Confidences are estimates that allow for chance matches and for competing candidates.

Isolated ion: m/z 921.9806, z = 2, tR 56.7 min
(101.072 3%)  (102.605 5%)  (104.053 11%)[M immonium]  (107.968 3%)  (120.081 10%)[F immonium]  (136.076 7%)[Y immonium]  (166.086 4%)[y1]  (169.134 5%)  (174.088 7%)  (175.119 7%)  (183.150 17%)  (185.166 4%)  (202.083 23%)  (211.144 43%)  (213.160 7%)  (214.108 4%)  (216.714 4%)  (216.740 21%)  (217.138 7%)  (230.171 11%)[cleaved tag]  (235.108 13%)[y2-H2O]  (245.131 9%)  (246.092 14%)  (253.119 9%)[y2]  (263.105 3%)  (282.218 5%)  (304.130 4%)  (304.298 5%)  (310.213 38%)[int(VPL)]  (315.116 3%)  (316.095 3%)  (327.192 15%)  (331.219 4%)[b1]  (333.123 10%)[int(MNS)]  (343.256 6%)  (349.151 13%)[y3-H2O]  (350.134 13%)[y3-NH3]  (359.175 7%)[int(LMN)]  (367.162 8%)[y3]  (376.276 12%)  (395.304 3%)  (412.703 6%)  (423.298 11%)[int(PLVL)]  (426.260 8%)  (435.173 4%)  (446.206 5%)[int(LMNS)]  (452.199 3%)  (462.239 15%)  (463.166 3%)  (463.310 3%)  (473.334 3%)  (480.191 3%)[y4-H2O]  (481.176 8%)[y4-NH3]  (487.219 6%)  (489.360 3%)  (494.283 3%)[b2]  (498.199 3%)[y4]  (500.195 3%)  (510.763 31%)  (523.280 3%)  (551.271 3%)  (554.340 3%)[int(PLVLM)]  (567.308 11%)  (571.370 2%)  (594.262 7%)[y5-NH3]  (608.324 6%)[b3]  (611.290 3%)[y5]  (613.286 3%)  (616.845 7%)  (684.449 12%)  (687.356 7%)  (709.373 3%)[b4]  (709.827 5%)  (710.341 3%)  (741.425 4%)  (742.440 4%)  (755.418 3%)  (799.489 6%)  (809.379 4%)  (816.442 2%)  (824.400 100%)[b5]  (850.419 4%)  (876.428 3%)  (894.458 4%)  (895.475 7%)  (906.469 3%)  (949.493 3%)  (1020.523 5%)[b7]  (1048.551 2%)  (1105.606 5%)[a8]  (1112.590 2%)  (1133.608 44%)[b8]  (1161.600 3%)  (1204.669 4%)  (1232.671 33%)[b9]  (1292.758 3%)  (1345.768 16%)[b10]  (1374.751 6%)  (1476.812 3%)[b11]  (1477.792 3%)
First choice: [TMT6plex]-TYNTDVPLVLMNSF
Reliability: 99%
PTMs: a TMT 6/10/11-plex tag on the N-terminus | Calculated mass: 1841.9436 Da | Mass error: +1.6 ppm | Intensity explained: 48% | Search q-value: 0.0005 | Protein's organism: Rattus norvegicus | Residues whose order the peaks leave open: V6-P7

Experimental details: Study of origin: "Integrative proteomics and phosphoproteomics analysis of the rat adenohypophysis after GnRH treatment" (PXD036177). The sample under study is from Rattus norvegicus. Conditions of this sample: material: adenohypophysis; multiplexed conditions: negative control and GnRH (gonadorelin) treated. Cleavage enzyme: trypsin. Peptides were fragmented with HCD and the spectra were recorded on Q Exactive HF.